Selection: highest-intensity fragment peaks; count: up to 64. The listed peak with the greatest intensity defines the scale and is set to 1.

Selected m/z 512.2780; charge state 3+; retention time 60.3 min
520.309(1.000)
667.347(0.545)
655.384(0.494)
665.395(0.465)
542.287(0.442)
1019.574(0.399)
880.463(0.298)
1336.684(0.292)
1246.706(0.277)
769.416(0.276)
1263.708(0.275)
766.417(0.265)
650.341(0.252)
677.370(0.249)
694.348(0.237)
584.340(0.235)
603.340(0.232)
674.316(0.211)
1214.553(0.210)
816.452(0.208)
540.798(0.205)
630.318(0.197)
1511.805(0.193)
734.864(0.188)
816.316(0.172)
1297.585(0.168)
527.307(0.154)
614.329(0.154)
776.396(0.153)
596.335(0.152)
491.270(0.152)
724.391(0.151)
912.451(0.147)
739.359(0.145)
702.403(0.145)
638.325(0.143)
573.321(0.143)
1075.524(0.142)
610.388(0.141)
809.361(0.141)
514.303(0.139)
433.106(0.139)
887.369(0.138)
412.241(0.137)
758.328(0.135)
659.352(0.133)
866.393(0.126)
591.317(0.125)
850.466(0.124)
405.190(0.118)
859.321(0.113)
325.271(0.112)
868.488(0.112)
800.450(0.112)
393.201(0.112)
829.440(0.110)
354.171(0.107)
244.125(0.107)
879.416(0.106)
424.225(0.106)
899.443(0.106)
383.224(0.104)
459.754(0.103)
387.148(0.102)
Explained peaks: y4 520.309 | b6 542.287 | b12++ 638.325 | b7 655.384 | y12-H2O++ 659.352 | y5 667.347 | y6 766.417 | b8 769.416 | b9-H2O 850.466 | b9 868.488 | y7 880.463
Top hit: KAVDAGLNVM[Oxidation]PYIK [probable]
Molecular formula: C69H115N17O20S
Precursor mass error: -6.7 ppm
Intensity explained: 30%
Measured neutral mass: 1533.812 Da
Stretches of unproven order: K1-G6, P11-Y12, I13-K14

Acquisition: The sample analysed here came from Homo sapiens. The sample: material: esophageal biopsy. The protease used was trypsin. Acquired on timsTOF Pro 2.